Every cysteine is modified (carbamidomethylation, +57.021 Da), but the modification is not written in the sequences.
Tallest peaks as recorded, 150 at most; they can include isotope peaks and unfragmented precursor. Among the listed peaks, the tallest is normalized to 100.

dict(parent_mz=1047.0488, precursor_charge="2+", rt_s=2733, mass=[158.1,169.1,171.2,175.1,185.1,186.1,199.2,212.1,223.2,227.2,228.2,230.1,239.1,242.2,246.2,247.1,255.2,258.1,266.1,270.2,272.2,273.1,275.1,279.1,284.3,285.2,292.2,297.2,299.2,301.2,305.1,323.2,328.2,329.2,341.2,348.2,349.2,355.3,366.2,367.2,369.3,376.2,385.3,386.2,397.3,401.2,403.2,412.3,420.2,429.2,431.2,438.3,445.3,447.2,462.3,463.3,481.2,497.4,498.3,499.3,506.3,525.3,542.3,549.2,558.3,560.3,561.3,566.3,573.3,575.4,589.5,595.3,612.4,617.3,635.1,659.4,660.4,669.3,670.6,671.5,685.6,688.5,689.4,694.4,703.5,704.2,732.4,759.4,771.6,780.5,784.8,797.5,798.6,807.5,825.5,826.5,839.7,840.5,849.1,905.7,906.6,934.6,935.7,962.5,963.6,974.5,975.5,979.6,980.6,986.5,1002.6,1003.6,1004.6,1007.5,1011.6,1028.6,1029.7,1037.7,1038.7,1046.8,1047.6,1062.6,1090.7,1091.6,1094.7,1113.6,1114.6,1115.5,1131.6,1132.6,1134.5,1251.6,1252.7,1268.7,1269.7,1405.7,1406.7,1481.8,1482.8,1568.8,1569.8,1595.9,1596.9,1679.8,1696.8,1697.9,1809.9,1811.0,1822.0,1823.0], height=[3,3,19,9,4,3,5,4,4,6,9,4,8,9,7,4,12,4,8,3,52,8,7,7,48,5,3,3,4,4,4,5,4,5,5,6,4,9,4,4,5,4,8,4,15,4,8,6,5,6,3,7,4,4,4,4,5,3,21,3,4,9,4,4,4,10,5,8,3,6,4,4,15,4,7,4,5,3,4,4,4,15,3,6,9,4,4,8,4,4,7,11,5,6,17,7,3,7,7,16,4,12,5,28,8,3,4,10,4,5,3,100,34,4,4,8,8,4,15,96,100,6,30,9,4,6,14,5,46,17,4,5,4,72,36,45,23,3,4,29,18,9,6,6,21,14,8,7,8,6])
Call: AVIIQYHHQPFFNPEPR (99%)
Cleavages seen: 14 of 16 | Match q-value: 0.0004 | Protein match: Uncharacterized protein (30M24.380, Q586P5) | Location: 900-916 | Measured neutral mass: 2092.083 Da
Assignments:
mz,ion
1003.6,y8
1268.7,y10
272.2,y2
284.3,b3
1131.6,y9
1405.7,y11
1269.7,y10 isotope
1004.6,y8 isotope
1090.7,b9
1568.8,y12
962.5,b8 or y15++
1406.7,y11 isotope
1696.8,y13
498.3,y4
171.2,b2
1569.8,y12 isotope
825.5,b7
1132.6,y9 isotope
905.7,y14++
397.3,b4
612.4,y5
688.5,b6
1114.6,y9-NH3
1697.9,y13 isotope
934.6,a8
255.2,y2-NH3
797.5,a7
525.3,b5
1091.6,b9 isotope
703.5,y11++
175.1,y1
1595.9,b13
566.3,y9++
1822.0,b15
759.4,y6
1809.9,y14
826.5,b7 isotope
1811.0,y14 isotope
1596.9,b13 isotope
1062.6,a9
1113.6,y9-H2O
1823.0,b15 isotope
1679.8,y13-NH3
807.5,b7-H2O
986.5,y8-NH3
660.4,a6
369.3,a4
1251.6,y10-NH3
1115.5,y9-NH3 isotope
671.5,b6-NH3
595.3,y5-NH3
1252.7,y10-NH3 isotope
401.2,y3
497.4,a5
1481.8,b12
499.3,y4 isotope
689.4,b6 isotope

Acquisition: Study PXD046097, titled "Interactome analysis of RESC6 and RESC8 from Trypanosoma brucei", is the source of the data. The biological material was derived from Trypanosoma brucei. The study asks how the organizer protein RESC14 shapes protein interactions within the RNA editing substrate binding complex in Trypanosoma brucei mitochondria. RESC6 and RESC8 were TurboID-tagged in a RESC14 RNAi background, biotinylated mitochondrial proteins were pulled down with streptavidin, and the parental 29-13 cells served as the negative control. Recorded for this sample: strain: procyclic form 29-13; material: mitochondrial extract; extract: streptavidin pulldown of biotinylated proteins; genotype: RESC8-TurboID, RESC14 RNAi. For digestion, trypsin was used. Recorded with HCD fragmentation (instrument: Orbitrap Fusion Lumos). Fragment tolerance: 0.5 m/z.